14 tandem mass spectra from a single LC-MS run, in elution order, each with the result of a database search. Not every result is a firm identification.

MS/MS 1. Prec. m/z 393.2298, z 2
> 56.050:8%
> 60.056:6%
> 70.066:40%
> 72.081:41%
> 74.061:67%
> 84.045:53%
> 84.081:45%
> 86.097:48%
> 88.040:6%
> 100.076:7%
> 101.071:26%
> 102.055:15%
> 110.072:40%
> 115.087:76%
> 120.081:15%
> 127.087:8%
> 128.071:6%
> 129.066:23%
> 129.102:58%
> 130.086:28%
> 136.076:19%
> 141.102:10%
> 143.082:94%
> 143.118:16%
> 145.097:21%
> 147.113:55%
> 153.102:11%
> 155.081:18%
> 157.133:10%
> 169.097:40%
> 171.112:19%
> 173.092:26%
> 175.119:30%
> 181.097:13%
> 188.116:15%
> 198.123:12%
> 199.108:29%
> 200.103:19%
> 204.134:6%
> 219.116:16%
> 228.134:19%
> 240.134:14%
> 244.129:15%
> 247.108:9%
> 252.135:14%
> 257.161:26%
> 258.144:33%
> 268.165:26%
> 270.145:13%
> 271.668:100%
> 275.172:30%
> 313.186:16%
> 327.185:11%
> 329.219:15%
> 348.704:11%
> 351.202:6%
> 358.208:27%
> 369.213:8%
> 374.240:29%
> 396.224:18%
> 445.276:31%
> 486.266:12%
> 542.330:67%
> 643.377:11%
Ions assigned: 147.113: y1 +K | 275.172: y2 +Q | 374.240: y3 +V | 445.276: y4 +A | 542.330: y5 +P | 271.668: y5²⁺ | 643.377: y6 +T | 143.082: b2 +AA | 244.129: b3 +T | 129.102: y1-H2O | 130.086: y1-NH3 | 257.161: y2-H2O | 258.144: y2-NH3 | 313.186: y6-H2O²⁺ | 348.704: y7-H2O²⁺ | 115.087: a2 | 141.102: int(PA-CO) | 143.118: int(AV-CO) | 145.097: int(AT-CO) | 155.081: int(AT-H2O) | 169.097: int(PA) | 171.112: int(AV) | 173.092: int(AT) | 181.097: int(TP-H2O) | 199.108: int(TP) | 228.134: int(VQ) | 252.135: int(ATP-H2O) | 268.165: int(PAV) | 270.145: int(ATP) | 369.213: int(TPAV) | 396.224: int(PAVQ) | 70.066: imm(P) | 72.081: imm(V) | 74.061: imm(T) | 84.045: imm(Q-NH3) | 84.081: imm(K-NH3) | 101.071: imm(Q)
Rank 1: AATPAVQK 99%

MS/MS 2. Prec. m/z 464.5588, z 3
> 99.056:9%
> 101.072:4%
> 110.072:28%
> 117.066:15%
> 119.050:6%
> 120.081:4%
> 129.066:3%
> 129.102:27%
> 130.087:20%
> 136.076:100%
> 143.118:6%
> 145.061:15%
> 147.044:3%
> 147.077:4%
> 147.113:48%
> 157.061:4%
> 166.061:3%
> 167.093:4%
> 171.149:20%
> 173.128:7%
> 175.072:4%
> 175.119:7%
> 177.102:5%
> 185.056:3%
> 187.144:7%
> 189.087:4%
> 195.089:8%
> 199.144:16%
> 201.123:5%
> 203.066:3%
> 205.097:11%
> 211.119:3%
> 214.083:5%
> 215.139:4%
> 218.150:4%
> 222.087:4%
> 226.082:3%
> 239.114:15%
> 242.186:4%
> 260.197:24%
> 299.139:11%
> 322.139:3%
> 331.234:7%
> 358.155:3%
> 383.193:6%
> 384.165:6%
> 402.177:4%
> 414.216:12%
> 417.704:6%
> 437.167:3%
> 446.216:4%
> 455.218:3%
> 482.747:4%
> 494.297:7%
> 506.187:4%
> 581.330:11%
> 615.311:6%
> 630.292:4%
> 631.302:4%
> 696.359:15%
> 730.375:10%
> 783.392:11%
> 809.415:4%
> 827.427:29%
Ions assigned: 147.113: y1 +K | 218.150: y2 +A | 730.375: y7 | 827.427: y8 +P | 414.216: y8²⁺ | 482.747: y9²⁺ +H | 129.102: y1-H2O | 130.087: y1-NH3 | 201.123: y2-NH3 | 615.311: y6-H2O | 809.415: y8-H2O | 299.139: a2 | 211.119: int(TH-CO) | 239.114: int(TH) | 384.165: int(YTH-H2O) | 402.177: int(YTH) | 101.072: imm(Q) | 110.072: imm(H) | 136.076: imm(Y)
Rank 1: YYTHPPEQGTAK 90%

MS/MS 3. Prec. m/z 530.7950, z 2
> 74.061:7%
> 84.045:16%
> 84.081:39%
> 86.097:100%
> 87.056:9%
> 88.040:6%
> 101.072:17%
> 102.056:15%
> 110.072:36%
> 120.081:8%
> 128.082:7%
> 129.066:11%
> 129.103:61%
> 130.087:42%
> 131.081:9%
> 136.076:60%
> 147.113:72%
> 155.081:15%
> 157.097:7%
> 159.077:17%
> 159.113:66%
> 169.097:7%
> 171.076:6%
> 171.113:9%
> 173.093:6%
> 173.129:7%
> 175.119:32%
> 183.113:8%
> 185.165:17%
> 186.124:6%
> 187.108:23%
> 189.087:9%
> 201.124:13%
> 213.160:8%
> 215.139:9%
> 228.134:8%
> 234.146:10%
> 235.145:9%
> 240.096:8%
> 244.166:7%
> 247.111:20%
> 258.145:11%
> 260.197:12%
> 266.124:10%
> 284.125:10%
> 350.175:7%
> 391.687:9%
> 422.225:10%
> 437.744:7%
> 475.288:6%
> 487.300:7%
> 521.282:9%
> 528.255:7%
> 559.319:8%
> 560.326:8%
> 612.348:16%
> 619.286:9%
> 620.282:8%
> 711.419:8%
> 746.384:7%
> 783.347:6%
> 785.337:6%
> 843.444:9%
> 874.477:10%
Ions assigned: 147.113: y1 +K | 234.146: y2 +S | 475.288: y4 +QL | 612.348: y5 +H | 711.419: y6 +V | 874.477: y7 +Y | 437.744: y7²⁺ | 187.108: b2 +SV | 350.175: b3 +Y | 129.103: y1-H2O | 130.087: y1-NH3 | 169.097: b2-H2O | 159.113: a2 | 173.129: int(LS-CO) | 183.113: int(LS-H2O) | 201.124: int(LS) | 266.124: int(HQ) | 528.255: int(YVHQ) | 84.045: imm(Q-NH3) | 84.081: imm(K-NH3) | 86.097: imm(L/I) | 101.072: imm(Q) | 110.072: imm(H) | 136.076: imm(Y)
Rank 1: SVYVHQLSK 99%

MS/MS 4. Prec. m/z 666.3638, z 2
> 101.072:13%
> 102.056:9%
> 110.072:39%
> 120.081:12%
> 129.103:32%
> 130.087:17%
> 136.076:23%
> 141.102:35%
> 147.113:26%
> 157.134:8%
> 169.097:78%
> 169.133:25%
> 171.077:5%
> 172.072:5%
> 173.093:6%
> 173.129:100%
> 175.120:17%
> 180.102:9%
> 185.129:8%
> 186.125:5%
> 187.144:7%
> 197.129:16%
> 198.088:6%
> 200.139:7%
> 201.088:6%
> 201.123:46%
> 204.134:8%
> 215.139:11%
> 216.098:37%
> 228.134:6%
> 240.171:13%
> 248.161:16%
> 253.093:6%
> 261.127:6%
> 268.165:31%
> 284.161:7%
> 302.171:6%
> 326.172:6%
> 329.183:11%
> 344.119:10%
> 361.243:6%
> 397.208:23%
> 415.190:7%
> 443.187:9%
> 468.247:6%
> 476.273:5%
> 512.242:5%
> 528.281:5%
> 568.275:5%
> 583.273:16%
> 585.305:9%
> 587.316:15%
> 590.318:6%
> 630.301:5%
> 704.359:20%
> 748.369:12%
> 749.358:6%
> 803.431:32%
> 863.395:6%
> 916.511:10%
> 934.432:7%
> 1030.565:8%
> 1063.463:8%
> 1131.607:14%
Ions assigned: 147.113: y1 +K | 248.161: y2 +T | 361.243: y3 +I | 476.273: y4 +D | 590.318: y5 +N | 704.359: y6 +N | 803.431: y7 +V | 916.511: y8 +I | 1030.565: y9 +N | 1131.607: y10 +T | 201.123: b2 +TV | 302.171: b3 +T | 129.103: y1-H2O | 130.087: y1-NH3 | 284.161: b3-H2O | 173.129: a2 | 329.183: int(TNI) | 344.119: int(NND) | 443.187: int(VNND)
Rank 1: TVTNIVNNDITK 99%

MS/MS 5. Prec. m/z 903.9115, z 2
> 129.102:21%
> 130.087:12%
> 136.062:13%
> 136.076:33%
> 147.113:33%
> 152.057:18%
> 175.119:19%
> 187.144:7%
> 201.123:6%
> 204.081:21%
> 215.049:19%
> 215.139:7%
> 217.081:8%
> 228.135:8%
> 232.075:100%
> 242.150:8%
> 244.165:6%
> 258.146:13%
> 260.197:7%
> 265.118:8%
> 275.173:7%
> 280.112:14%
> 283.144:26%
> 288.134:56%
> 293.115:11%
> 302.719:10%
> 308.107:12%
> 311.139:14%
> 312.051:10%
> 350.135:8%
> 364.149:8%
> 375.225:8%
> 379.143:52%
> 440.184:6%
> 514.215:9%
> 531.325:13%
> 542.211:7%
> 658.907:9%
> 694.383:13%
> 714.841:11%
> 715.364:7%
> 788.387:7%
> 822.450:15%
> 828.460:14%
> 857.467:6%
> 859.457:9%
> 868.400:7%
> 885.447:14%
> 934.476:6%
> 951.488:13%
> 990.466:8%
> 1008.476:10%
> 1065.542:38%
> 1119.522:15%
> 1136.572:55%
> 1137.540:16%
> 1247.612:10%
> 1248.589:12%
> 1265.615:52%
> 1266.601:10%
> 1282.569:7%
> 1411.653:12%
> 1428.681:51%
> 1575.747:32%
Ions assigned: 147.113: y1 +K | 375.225: y3 +LD | 531.325: y4 +R | 694.383: y5 +Y | 822.450: y6 +Q | 951.488: y7 +E | 1065.542: y8 +N | 1136.572: y9 +A | 1265.615: y10 +E | 1428.681: y11 +Y | 714.841: y11²⁺ | 1575.747: y12 +F | 788.387: y12²⁺ | 868.400: y13²⁺ +C[+57.0215] | 232.075: b2 +AC[+57.0215] | 379.143: b3 +F | 542.211: b4 +Y | 129.102: y1-H2O | 130.087: y1-NH3 | 934.476: y7-NH3 | 1247.612: y10-H2O | 1248.589: y10-NH3 | 1411.653: y11-NH3 | 204.081: a2 | 514.215: a4 | 265.118: int(YE-CO) | 280.112: int(C[+57.0215]F-CO) | 283.144: int(FY-CO) | 293.115: int(YE) | 308.107: int(C[+57.0215]F) | 311.139: int(FY) | 364.149: int(YEA) | 440.184: int(FYE) | 136.076: imm(Y)
Rank 1: AC[+57.0215]FYEANEQYRLDK 99%

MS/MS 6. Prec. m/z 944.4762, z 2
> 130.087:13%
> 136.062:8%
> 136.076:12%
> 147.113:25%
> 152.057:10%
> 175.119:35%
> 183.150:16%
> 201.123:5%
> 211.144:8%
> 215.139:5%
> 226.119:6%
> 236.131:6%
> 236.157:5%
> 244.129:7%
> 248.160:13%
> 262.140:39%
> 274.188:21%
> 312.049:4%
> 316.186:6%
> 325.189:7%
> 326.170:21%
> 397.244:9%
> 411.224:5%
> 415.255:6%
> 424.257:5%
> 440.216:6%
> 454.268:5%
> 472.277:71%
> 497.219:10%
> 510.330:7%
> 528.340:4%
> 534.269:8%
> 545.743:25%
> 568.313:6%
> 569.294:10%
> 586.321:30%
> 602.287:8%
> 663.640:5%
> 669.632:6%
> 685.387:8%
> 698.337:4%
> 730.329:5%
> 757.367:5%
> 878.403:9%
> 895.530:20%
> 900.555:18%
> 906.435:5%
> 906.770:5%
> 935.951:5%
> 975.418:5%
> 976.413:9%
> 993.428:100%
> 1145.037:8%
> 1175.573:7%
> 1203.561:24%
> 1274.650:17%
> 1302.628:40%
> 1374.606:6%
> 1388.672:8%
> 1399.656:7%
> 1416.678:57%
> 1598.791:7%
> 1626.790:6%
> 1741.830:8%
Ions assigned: 147.113: y1 +K | 262.140: y2 +D | 472.277: y4 +PI | 586.321: y5 +N | 685.387: y6 +V | 895.530: y8 +PL | 534.269: b4 | 878.403: b7 +SQE | 993.428: b8 +D | 497.219: b8²⁺ | 545.743: b9²⁺ +P | 1203.561: b10 +L | 602.287: b10²⁺ | 1302.628: b11 +V | 1416.678: b12 +N | 757.367: b13²⁺ +P | 1741.830: b15 +ID | 130.087: y1-NH3 | 244.129: y2-H2O | 454.268: y4-H2O | 568.313: y5-H2O | 569.294: y5-NH3 | 975.418: b8-H2O | 976.413: b8-NH3 | 1399.656: b12-NH3 | 1175.573: a10 | 183.150: int(PL-CO) | 211.144: int(PL) | 325.189: int(NPI) | 326.170: int(DPL) | 424.257: int(PLVN) | 440.216: int(NPID)
Rank 1: RFTESQEDPLVNPIDK 99%

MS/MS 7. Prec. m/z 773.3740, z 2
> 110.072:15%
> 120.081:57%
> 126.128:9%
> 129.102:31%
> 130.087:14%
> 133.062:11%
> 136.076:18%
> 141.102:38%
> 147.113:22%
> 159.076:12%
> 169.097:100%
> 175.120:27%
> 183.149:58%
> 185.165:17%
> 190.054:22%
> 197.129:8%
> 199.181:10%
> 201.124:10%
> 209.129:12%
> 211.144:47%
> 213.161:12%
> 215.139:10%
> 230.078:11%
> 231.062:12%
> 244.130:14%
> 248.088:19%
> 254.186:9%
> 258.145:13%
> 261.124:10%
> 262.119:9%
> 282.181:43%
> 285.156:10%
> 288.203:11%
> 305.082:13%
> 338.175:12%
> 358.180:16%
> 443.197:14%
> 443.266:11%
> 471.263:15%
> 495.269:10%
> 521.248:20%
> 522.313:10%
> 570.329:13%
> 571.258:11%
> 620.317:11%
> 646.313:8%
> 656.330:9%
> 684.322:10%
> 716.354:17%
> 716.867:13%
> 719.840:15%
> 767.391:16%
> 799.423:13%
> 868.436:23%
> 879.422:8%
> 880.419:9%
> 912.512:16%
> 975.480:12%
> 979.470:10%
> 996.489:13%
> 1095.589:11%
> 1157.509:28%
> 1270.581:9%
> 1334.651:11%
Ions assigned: 175.120: y1 +R | 522.313: y4 +PIH | 799.423: y6 +NY | 912.512: y7 +L | 190.054: b1 +[+42.0106]-M[+15.9949] | 305.082: b2 +D | 110.072: imm(H) | 136.076: imm(Y)
Rank 1: [+42.0106]-M[+15.9949]DSEILNYPIHR 90%

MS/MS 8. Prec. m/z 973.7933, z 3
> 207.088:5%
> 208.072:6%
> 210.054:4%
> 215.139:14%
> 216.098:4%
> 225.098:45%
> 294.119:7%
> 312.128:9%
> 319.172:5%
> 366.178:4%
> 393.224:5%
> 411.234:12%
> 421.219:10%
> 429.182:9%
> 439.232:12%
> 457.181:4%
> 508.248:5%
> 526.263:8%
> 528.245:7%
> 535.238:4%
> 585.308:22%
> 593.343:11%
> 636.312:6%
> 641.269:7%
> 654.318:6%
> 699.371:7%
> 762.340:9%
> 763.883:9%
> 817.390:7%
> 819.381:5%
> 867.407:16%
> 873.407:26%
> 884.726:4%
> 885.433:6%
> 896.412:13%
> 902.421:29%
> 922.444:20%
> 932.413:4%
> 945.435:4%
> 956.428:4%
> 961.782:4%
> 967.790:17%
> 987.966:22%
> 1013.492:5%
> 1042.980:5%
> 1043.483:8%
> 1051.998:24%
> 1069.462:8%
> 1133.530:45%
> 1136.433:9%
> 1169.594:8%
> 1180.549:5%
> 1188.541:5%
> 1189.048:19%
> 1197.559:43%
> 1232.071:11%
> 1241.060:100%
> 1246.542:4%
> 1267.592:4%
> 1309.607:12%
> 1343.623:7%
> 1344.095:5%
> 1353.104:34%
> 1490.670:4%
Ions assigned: 593.343: y5 | 885.433: y7 +YE | 1013.492: y8 +Q | 1169.594: y9 +R | 585.308: y9²⁺ | 699.371: y11²⁺ +ID | 763.883: y12²⁺ +E | 922.444: y15²⁺ +STE | 987.966: y16²⁺ +M | 1051.998: y17²⁺ +Q | 1133.530: y18²⁺ +Y | 1197.559: y19²⁺ +Q | 1241.060: y20²⁺ +S | 1309.607: y21²⁺ +H | 873.407: y21³⁺ | 1353.104: y22²⁺ +S | 215.139: b2 +TI | 439.232: b4 +SH | 526.263: b5 +S | 654.318: b6 +Q | 817.390: b7 +Y | 945.435: b8 +Q | 1267.592: y10-NH3 | 1042.980: y17-H2O²⁺ | 1043.483: y17-NH3²⁺ | 1188.541: y19-H2O²⁺ | 1189.048: y19-NH3²⁺ | 1232.071: y20-H2O²⁺ | 1344.095: y22-H2O²⁺ | 421.219: b4-H2O | 508.248: b5-H2O | 636.312: b6-H2O | 1246.542: b11-H2O | 411.234: a4 | 967.790: precursor-H2O³⁺ | 207.088: int(SH-H2O) | 216.098: int(SQ) | 225.098: int(SH) | 294.119: int(SHS-H2O) | 312.128: int(SHS)
Rank 1: TISHSQYQMSTEEIDRQYETFGLR 99%

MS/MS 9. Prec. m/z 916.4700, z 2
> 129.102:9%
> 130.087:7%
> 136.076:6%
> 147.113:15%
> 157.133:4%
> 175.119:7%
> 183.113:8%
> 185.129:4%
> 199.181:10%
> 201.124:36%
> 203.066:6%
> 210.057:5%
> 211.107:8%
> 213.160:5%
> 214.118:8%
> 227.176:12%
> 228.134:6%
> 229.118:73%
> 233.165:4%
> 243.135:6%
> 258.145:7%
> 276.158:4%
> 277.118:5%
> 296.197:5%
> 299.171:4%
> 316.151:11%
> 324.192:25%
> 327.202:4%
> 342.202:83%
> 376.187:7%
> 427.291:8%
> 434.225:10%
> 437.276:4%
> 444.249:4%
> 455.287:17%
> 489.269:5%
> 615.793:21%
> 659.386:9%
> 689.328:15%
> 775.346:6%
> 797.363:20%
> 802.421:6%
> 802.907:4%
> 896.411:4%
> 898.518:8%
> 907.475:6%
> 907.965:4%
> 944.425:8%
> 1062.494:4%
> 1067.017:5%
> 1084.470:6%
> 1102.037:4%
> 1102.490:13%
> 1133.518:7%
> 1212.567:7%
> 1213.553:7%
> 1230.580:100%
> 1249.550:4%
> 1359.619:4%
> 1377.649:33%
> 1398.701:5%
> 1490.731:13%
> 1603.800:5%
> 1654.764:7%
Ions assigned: 147.113: y1 +K | 276.158: y2 +E | 434.225: y4 +GT | 775.346: y7 +PED | 1062.494: y9 +MR | 1133.518: y10 +A | 1230.580: y11 +P | 615.793: y11²⁺ | 1377.649: y12 +F | 689.328: y12²⁺ | 1490.731: y13 +L | 229.118: b2 +EV | 342.202: b3 +L | 455.287: b4 +L | 1398.701: b12 | 129.102: y1-H2O | 130.087: y1-NH3 | 258.145: y2-H2O | 1212.567: y11-H2O | 1213.553: y11-NH3 | 211.107: b2-H2O | 324.192: b3-H2O | 437.276: b4-H2O | 201.124: a2 | 427.291: a4 | 199.181: int(LL-CO) | 213.160: int(VL) | 227.176: int(LL)
Rank 1: EVLLFPAMRPEDGTEK 99%

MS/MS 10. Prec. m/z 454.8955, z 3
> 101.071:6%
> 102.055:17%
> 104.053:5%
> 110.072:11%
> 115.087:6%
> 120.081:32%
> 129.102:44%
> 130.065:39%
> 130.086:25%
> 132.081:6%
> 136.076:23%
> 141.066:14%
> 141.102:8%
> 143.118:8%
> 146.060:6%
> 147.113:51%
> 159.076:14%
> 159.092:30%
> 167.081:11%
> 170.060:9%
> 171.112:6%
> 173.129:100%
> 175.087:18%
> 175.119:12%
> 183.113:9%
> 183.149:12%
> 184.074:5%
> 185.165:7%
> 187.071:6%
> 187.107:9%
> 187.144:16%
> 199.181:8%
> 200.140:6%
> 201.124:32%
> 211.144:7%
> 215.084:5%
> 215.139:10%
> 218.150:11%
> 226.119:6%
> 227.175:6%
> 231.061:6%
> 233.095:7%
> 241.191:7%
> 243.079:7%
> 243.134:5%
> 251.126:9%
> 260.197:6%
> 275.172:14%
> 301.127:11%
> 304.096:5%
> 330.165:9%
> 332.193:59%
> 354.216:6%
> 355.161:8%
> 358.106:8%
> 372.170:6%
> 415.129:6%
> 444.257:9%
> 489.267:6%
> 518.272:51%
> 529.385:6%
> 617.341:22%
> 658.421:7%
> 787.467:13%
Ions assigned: 147.113: y1 +K | 218.150: y2 +A | 275.172: y3 +G | 332.193: y4 +G | 518.272: y5 +W | 617.341: y6 +V | 201.124: b2 +SI | 330.165: b3 +E | 129.102: y1-H2O | 130.086: y1-NH3 | 200.140: y2-H2O | 251.126: y5-NH3²⁺ | 183.113: b2-H2O | 173.129: a2 | 143.118: int(GL-CO) | 171.112: int(GL) | 215.139: int(IE-CO) | 243.134: int(IE) | 304.096: int(MDG) | 372.170: int(WGGA) | 102.055: imm(E) | 104.053: imm(M) | 159.092: imm(W)
Rank 1: SIEMDGLVWGGAK 99%

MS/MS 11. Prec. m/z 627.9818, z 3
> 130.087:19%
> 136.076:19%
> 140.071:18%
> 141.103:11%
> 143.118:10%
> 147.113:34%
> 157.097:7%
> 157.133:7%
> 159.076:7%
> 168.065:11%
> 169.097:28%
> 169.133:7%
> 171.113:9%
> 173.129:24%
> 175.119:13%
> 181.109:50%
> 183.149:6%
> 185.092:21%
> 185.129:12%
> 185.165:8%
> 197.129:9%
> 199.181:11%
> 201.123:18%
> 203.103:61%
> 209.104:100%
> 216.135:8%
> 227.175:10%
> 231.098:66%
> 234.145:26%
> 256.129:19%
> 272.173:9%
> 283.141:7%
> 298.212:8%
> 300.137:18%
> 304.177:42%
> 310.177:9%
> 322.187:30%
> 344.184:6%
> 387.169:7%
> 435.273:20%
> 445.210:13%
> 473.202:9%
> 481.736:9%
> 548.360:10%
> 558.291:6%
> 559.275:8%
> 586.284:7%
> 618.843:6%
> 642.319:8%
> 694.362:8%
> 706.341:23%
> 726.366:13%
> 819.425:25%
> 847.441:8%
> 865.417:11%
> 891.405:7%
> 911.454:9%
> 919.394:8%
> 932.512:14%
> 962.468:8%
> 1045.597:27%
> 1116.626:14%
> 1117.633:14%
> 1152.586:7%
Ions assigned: 147.113: y1 +K | 310.177: y2 +Y | 911.454: y7 | 1152.586: y9 +IQ | 642.319: y10²⁺ +M | 726.366: y12²⁺ +PA | 231.098: b2 +TE | 344.184: b3 +L | 130.087: y1-NH3 | 694.362: y12-CH4SO²⁺ | 203.103: a2 | 256.129: int(SPA) | 300.137: int(PAM) | 387.169: int(SPAM) | 136.076: imm(Y)
Rank 1: TELSPAMIQGHFLM[+15.9949]YK 98%

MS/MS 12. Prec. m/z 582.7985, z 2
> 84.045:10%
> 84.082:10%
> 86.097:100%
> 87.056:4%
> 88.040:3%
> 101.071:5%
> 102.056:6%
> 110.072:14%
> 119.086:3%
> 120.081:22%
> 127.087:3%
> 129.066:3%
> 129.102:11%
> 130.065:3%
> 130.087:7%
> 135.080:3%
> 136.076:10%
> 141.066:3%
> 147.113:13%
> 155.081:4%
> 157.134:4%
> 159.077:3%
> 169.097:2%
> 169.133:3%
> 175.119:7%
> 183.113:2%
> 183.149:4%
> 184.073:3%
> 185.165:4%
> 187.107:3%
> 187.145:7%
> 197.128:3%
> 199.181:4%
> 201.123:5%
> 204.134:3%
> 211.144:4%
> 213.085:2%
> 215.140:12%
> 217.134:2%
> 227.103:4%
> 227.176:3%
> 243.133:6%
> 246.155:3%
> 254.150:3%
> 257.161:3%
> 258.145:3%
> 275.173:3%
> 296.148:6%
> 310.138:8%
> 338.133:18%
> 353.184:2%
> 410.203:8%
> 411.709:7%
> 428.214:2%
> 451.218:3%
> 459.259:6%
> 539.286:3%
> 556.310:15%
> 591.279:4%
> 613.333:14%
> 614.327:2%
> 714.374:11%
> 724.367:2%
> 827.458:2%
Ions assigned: 147.113: y1 +K | 129.102: y1-H2O | 130.087: y1-NH3 | 428.214: int(LDAQ) | 84.045: imm(Q-NH3) | 84.082: imm(K-NH3) | 86.097: imm(L/I) | 87.056: imm(N) | 88.040: imm(D) | 101.071: imm(Q) | 120.081: imm(F)
Rank 1: TFLDAQNDLK 45%

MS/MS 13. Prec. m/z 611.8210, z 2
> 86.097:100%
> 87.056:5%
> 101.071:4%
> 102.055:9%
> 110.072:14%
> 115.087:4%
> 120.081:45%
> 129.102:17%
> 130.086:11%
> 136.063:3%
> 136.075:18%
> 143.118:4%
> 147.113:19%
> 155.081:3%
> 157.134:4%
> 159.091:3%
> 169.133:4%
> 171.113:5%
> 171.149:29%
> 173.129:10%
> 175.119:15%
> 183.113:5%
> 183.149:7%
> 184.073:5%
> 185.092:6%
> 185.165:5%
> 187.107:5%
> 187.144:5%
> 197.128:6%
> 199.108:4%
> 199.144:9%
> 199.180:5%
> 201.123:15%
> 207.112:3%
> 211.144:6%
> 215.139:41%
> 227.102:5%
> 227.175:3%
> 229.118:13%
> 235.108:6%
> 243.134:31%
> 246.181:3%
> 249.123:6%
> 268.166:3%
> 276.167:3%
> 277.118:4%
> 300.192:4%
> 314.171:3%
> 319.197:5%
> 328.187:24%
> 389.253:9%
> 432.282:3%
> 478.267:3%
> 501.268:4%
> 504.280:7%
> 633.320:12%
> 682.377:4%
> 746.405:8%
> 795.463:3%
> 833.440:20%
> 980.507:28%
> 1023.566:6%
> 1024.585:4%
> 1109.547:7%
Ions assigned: 175.119: y1 +R | 276.167: y2 +T | 389.253: y3 +L | 504.280: y4 +D | 633.320: y5 +E | 746.405: y6 +I | 833.440: y7 +S | 980.507: y8 +F | 1109.547: y9 +E | 243.134: b2 +IE | 215.139: a2 | 173.129: int(SI-CO) | 183.113: int(SI-H2O) | 201.123: int(SI) | 207.112: int(FS-CO) | 229.118: int(DL) | 235.108: int(FS) | 249.123: int(EF-CO) | 277.118: int(EF) | 86.097: imm(L/I) | 102.055: imm(E) | 120.081: imm(F)
Rank 1: IEFSIEDLTR 99%

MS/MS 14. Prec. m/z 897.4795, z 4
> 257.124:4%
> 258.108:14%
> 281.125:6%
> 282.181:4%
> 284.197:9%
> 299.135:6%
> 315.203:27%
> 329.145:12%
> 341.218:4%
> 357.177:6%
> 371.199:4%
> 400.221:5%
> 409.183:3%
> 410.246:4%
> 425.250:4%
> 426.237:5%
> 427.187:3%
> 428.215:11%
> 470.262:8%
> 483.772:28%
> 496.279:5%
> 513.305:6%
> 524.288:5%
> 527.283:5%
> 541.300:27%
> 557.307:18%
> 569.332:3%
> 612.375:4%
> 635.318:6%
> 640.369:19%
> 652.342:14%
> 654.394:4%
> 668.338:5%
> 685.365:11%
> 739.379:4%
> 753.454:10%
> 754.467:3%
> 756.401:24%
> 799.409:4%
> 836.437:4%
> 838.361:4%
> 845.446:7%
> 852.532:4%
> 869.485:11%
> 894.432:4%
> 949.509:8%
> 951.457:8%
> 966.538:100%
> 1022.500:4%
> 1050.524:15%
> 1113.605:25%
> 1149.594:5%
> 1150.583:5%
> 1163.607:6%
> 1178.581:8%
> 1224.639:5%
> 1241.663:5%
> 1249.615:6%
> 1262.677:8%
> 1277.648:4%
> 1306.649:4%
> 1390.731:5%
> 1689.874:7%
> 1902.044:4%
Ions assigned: 315.203: y3 +PAK | 557.307: y5 +NQ | 685.365: y6 +Q | 756.401: y7 +A | 869.485: y8 +L | 966.538: y9 +P | 483.772: y9²⁺ | 1113.605: y10 +F | 1241.663: y11 +Q | 949.509: y18²⁺ | 284.197: b3 +LVA | 341.218: b4 +G | 470.262: b5 +E | 541.300: b6 +A | 640.369: b7 +V | 753.454: b8 +L | 1689.874: b17 | 845.446: b17²⁺ | 1902.044: b19 +LV | 425.250: y4-H2O | 426.237: y4-NH3 | 668.338: y6-NH3 | 739.379: y7-NH3 | 1224.639: y11-NH3 | 836.437: b17-H2O²⁺ | 513.305: a6 | 612.375: a7 | 257.124: int(QAG) | 258.108: int(AGE) | 282.181: int(PLA) | 329.145: int(NVD) | 357.177: int(VAGE) | 428.215: int(VNVD) | 652.342: int(PLAQNQ)
Rank 1: LVAGEAVLVGVNVDHDTLVQAGSTQFPLAQNQPAK 99%

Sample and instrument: Organisms in this study: Caenorhabditis elegans and Homo sapiens. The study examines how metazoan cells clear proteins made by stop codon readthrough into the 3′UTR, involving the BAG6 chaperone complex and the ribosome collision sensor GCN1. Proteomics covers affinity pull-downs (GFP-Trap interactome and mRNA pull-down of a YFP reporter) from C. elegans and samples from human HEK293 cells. Digested with trypsin. Acquisition: HCD on Q Exactive HF.